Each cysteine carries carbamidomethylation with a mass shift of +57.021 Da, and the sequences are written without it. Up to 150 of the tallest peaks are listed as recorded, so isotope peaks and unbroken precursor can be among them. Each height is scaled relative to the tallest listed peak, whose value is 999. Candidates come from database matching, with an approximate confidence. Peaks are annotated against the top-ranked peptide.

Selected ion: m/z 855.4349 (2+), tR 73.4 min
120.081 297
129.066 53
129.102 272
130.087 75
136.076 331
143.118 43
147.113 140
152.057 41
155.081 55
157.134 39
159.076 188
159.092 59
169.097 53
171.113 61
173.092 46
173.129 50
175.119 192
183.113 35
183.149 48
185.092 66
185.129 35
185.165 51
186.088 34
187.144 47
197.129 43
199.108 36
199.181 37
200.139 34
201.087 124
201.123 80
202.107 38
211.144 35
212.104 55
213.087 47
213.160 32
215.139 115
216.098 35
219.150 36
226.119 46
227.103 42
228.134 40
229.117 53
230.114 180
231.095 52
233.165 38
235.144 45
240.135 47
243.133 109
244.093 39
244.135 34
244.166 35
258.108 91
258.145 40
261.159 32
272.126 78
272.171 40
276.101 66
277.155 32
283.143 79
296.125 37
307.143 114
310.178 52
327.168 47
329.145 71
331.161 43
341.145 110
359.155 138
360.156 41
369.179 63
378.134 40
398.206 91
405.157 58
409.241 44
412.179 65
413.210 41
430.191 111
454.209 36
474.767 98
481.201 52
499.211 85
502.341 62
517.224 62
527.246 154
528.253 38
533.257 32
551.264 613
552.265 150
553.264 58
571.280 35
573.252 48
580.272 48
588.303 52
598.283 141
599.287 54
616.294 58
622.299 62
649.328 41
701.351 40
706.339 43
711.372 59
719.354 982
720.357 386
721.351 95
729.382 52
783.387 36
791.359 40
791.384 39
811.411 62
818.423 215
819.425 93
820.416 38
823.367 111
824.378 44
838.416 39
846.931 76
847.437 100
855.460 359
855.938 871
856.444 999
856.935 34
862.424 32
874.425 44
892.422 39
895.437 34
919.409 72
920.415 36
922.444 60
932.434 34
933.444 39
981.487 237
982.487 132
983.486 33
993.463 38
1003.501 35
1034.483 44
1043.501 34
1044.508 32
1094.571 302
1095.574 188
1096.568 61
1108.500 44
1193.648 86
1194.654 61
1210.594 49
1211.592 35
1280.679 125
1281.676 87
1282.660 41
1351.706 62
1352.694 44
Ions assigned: 120.08 (immonium F), 129.07 (internal GA), 129.10 (y1-H2O+), 130.09 (y1-NH3+), 136.08 (immonium Y), 147.11 (y1+), 159.08 (b2+), 169.10 (internal PA), 173.09 (internal AE-CO), 185.17 (internal VI-CO), 197.13 (internal VP), 201.09 (internal AE), 212.10 (b3-H2O+), 213.16 (internal VI), 230.11 (b3+), 240.14 (internal ASV-H2O), 258.11 (internal GAE), 258.15 (internal ASV), 272.13 (internal AEA), 277.16 (internal IY), 307.14 (y2+), 329.15 (internal GAEA), 331.16 (a4+), 341.15 (b4-H2O+), 359.16 (b4+), 360.16 (b4+ M+1), 405.16 (internal PFC), 412.18 (b5-H2O+), 430.19 (b5+), 454.21 (y3+), 499.21 (b6-H2O+), 517.22 (b6+), 533.26 (y4-H2O+), 551.26 (y4+), 552.27 (y4+ M+1), 553.26 (y4+ M+2), 573.25 (internal PAPFC), 588.30 (a7+), 598.28 (b7-H2O+), 599.29 (b7-H2O+ M+1), 616.29 (b7+), 622.30 (y5+), 711.37 (b8-H2O+), 719.35 (y6+), 720.36 (y6+ M+1), 729.38 (b8+), 818.42 (y7+), 819.43 (y7+ M+1), 874.43 (b9-H2O+), 981.49 (y8+), 982.49 (y8+ M+1), 983.49 (y8+ M+2), 1094.57 (y9+), 1095.57 (y9+ M+1), 1193.65 (y10+), 1194.65 (y10+ M+1), 1280.68 (y11+), 1281.68 (y11+ M+1), 1351.71 (y12+)
Candidates:
1) TGAEASVIYVPAPFCK	99%
Formula: C78H120N18O23S; Monoisotopic mass: 1708.8494 Da; Matched intensity: 53%; Residues whose order the peaks leave open: T1-G2

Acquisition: enzyme=trypsin. Instrument = Q Exactive HF-X; fragmentation = HCD.